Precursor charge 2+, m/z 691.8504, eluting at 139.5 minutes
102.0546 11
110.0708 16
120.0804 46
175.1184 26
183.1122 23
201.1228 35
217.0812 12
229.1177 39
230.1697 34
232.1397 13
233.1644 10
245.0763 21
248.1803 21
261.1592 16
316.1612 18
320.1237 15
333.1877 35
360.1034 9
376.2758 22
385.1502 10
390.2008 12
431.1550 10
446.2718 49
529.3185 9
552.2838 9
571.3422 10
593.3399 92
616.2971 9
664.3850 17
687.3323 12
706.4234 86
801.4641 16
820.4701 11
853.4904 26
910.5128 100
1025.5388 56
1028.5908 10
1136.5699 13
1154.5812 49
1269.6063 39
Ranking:
#1 LDEDGFLFITGR: high
Mods: none
Molecular formula: C63H95N15O20
Precursor error: -1.1 ppm
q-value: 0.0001
Source protein: Long-chain-fatty-acid--CoA ligase ACSBG1 (ACSBG1, A0ABI7Z3X1)
Residues: 622-633
Order not fixed by the main ion series: none
Peak annotations:
imm E	102.0546
imm F	120.0804
y1	175.1184
a2	201.1228
internal DE-CO	217.0812
b2	229.1177
y2	232.1397
internal FL-CO	233.1644
internal DE	245.0763
internal FL	261.1592
y3-NH3	316.1612
internal DGF	320.1237
y3	333.1877
internal DED	360.1034
y4	446.2718
y5	593.3399
y6	706.4234
y7	853.4904
y8	910.5128
y9	1025.5388
y10-H2O	1136.5699
y10	1154.5812
y11	1269.6063

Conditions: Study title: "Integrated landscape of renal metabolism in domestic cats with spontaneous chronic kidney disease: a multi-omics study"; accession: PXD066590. Source species: Felis catus. Peptides were produced with trypsin as the protease. Instrument for these spectra: Orbitrap Fusion Lumos.